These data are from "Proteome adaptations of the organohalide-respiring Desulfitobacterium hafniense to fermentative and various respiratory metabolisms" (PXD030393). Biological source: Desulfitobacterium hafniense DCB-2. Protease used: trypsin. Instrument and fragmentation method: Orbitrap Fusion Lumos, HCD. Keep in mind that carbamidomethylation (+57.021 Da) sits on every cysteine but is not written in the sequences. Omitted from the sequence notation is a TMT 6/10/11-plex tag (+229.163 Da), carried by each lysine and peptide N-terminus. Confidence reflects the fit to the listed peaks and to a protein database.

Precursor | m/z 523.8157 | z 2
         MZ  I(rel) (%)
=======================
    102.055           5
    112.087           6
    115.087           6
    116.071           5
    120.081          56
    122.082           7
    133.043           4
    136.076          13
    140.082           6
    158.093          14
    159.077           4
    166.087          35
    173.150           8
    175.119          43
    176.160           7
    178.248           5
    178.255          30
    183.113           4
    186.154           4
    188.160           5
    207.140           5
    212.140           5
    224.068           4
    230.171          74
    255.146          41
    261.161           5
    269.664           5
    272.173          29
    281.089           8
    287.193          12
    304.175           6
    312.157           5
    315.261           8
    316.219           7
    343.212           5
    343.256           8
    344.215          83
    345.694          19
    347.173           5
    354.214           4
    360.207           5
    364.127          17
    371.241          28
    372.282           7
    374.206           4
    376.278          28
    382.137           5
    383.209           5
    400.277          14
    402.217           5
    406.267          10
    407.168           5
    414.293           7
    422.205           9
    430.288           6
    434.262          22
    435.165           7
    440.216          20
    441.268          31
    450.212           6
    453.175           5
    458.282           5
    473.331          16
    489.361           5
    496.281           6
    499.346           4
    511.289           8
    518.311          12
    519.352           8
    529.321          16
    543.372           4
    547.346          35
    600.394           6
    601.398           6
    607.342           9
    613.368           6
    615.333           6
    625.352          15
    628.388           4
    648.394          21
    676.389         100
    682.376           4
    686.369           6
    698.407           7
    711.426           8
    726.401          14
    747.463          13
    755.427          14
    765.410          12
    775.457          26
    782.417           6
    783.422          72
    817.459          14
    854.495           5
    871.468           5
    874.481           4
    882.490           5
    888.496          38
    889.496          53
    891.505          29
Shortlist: {"GFLEVPR": "confident, 98%"}
Formula: C46[13C]4H80N11[15N]O12; Precursor error: +4.3 ppm; Intensity explained: 38%; Backbone bonds with an ion: 6 of 6; Protein's organism: Desulfitobacterium hafniense; Residues the ladder does not order: none
Assigned peaks: b4+ 676.389, intact tag 230.171, Imm-F 120.081, y1+ 175.119, y2-NH3+ 255.146, b3+ 547.346, y2+ 272.173, y3+ 371.241, b5+ 775.457, b2+ 434.262, a4+ 648.394, y1-NH3+ 158.093, a5+ 747.463, b1+ 287.193, a2+ 406.267, a3+ 519.352, y5+ 613.368, Imm-R-NH3 112.087, b6-H2O+ 854.495, Imm-E 102.055, y3-NH3+ 354.214